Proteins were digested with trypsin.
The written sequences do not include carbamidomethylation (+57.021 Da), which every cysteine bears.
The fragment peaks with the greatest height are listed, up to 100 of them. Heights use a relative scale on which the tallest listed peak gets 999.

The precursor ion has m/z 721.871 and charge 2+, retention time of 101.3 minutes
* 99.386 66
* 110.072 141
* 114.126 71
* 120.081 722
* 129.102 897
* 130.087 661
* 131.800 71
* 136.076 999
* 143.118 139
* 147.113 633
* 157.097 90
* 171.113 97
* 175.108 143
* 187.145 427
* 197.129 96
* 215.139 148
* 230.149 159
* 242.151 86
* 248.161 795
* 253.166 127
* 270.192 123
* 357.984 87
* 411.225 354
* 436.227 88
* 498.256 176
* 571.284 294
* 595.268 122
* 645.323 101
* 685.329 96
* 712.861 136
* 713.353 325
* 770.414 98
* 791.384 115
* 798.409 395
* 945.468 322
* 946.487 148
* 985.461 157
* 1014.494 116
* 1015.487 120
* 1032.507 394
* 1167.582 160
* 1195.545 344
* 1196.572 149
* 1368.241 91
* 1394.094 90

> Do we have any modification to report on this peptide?
Modifications to report: none.

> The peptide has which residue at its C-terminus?
Lysine, symbol K.

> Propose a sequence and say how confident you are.
IRGEDNLFSYTK - near certain

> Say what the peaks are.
{"120.081": "Imm-F", "129.102": "y1-H2O", "130.087": "y1-NH3", "136.076": "Imm-Y", "147.113": "y1", "230.149": "y2-H2O", "248.161": "y2", "253.166": "b2-NH3", "270.192": "b2", "411.225": "y3", "498.256": "y4", "571.284": "b5", "645.323": "y5", "685.329": "b6", "712.861": "prec-H2O++", "713.353": "prec-NH3++", "770.414": "a7", "798.409": "b7", "1014.494": "b9-H2O", "1015.487": "b9-NH3", "1032.507": "b9"}

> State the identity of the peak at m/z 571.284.
The signal at m/z 571.284 corresponds to b5, namely the first 5 residues (IRGED), charge 1+.

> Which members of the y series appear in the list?
y1, y2, y3, y4 and y5.

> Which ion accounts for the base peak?
m/z 136.076: Imm-Y, the immonium ion of tyrosine.